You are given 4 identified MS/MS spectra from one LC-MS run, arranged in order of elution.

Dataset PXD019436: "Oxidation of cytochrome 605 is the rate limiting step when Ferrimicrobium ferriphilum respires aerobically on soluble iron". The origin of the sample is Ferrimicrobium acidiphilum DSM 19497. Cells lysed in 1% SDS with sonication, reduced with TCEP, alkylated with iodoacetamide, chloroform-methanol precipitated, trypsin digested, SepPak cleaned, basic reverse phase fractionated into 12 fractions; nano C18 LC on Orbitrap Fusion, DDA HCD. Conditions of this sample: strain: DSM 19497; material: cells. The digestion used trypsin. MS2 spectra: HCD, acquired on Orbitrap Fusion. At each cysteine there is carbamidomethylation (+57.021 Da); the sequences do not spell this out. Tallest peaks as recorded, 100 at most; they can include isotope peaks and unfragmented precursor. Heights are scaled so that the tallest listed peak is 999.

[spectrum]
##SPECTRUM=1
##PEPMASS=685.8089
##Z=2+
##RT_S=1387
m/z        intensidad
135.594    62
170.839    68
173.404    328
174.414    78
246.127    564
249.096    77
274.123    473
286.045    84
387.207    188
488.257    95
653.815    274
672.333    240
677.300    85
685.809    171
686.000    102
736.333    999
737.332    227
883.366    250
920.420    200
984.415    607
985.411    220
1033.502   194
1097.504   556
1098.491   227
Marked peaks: 736.333 is y6+, 883.366 is y7+ +M[Oxidation], 984.415 is y8+ +T, 1097.504 is y9+ +L, 274.123 is b2+ +CI, 387.207 is b3+ +L, 488.257 is b4+ +T, 672.333 is y6-CH4SO+, 920.420 is y8-CH4SO+, 1033.502 is y9-CH4SO+, 246.127 is a2+, 653.815 is prec-CH4SO++, 677.300 is prec-NH3++, 685.809 is prec++, 737.332 is y6+ iso1, 985.411 is y8+ iso1
Candidate: CILTM[Oxidation]PETM[Oxidation]SR (confidence 0.90)
Modifications: oxidation on M5 and oxidation on M9
Intensity explained: 84%
Organism: Ferrimicrobium acidiphilum
Order not fixed by the main ion series: C1-I2, P6-R11

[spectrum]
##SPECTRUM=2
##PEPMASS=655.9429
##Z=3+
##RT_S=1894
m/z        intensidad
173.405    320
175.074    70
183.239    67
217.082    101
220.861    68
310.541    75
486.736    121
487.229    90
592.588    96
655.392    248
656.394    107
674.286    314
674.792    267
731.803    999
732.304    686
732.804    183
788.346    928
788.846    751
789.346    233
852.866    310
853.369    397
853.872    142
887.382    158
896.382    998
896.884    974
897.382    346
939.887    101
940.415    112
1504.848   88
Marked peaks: 486.736 is y7++, 674.286 is y10++ +MED, 731.803 is y11++ +D, 788.346 is y12++ +I, 852.866 is y13++ +E, 896.382 is y14++ +S, 939.887 is y15++ +S, 175.074 is b2+ +SS, 887.382 is y14-H2O++, 217.082 is internal SE, 674.792 is y10++ iso1, 732.304 is y11++ iso1, 732.804 is y11++ iso2, 788.846 is y12++ iso1, 789.346 is y12++ iso2, 853.369 is y13++ iso1, 853.872 is y13++ iso2, 896.884 is y14++ iso1, 897.382 is y14++ iso2
Candidate: SSSEIDMEDFEYSRDR (confidence 0.90)
Modifications: none
Intensity explained: 86%
Organism: Ferrimicrobium acidiphilum
Order not fixed by the main ion series: M7-D9, F10-R16

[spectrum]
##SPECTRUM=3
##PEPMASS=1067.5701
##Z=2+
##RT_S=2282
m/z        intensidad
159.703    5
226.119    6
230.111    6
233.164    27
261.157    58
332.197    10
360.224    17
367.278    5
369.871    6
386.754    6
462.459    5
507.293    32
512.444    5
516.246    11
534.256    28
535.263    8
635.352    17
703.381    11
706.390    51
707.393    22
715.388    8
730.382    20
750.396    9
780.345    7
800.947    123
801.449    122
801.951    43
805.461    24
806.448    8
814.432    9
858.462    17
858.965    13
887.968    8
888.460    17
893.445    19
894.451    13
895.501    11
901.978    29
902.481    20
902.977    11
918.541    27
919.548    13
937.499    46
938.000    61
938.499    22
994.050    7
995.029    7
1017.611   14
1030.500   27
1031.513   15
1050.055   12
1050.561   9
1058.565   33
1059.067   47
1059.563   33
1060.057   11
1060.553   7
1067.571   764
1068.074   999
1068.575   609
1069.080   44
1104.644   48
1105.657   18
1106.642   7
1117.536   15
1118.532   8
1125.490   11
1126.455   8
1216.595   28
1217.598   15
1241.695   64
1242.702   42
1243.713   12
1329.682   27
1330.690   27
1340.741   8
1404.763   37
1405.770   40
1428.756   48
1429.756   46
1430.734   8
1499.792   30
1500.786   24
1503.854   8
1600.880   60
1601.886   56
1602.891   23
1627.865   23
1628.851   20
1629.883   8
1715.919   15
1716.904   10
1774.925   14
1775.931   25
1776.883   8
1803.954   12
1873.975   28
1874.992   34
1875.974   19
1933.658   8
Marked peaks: 360.224 is y3+ +VNK, 507.293 is y4+ +F, 635.352 is y5+ +Q, 706.390 is y6+ +A, 805.461 is y7+ +V, 918.541 is y8+ +L, 1017.611 is y9+ +V, 1104.644 is y10+ +S, 1241.695 is y11+ +H, 1404.763 is y12+ +Y, 1503.854 is y13+ +V, 1600.880 is y14+ +P, 800.947 is y14++, 1715.919 is y15+ +D, 858.462 is y15++, 901.978 is y16++ +S, 994.050 is y18++ +IA, 261.157 is b2+ +FI, 332.197 is b3+ +A, 534.256 is b5+ +SD, 730.382 is b7+ +PV, 893.445 is b8+ +Y, 1030.500 is b9+ +H, 1117.536 is b10+ +S, 1216.595 is b11+ +V, 1329.682 is b12+ +L, 1428.756 is b13+ +V, 1499.792 is b14+ +A, 750.396 is b14++, 1627.865 is b15+ +Q, 814.432 is b15++, 1774.925 is b16+ +F, 887.968 is b16++, 1873.975 is b17+ +V, 937.499 is b17++, 516.246 is b5-H2O+, 233.164 is a2+, 1058.565 is prec-H2O++, 1059.067 is prec-NH3++, 1067.571 is prec++, 535.263 is b5+ iso1, 707.393 is y6+ iso1, 801.449 is y14++ iso1, 801.951 is y14++ iso2, 858.965 is y15++ iso1, 894.451 is b8+ iso1, 902.481 is y16++ iso1, 902.977 is y16++ iso2, 919.548 is y8+ iso1, 938.000 is b17++ iso1, 938.499 is b17++ iso2, 1059.563 is prec-NH3++ iso1, 1060.057 is prec-NH3++ iso2, 1060.553 is prec-NH3++ iso3, 1068.074 is prec++ iso1, 1068.575 is prec++ iso2, 1069.080 is prec++ iso3, 1105.657 is y10+ iso1, 1118.532 is b10+ iso1, 1217.598 is b11+ iso1, 1242.702 is y11+ iso1, 1243.713 is y11+ iso2, 1330.690 is b12+ iso1, 1405.770 is y12+ iso1, 1429.756 is b13+ iso1, 1500.786 is b14+ iso1, 1601.886 is y14+ iso1, 1602.891 is y14+ iso2, 1775.931 is b16+ iso1, 1874.992 is b17+ iso1
Candidate: FIASDPVYHSVLVAQFVNK (confidence 0.99)
Modifications: none
Intensity explained: 94%
Organism: Ferrimicrobium acidiphilum
Order not fixed by the main ion series: N18-K19

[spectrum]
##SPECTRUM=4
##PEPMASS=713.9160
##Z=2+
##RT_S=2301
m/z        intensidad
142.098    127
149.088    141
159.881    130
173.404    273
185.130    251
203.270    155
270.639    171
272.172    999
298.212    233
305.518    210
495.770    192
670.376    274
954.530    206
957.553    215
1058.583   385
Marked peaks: 272.172 is y2+ +PR, 1058.583 is y10+, 185.130 is b2+ +LA, 298.212 is b3+ +L
Candidate: LALATSTLIVGDPR (confidence 0.90)
Modifications: none
Intensity explained: 47%
Organism: Ferrimicrobium acidiphilum
Order not fixed by the main ion series: L1-A2, T5-D12, P13-R14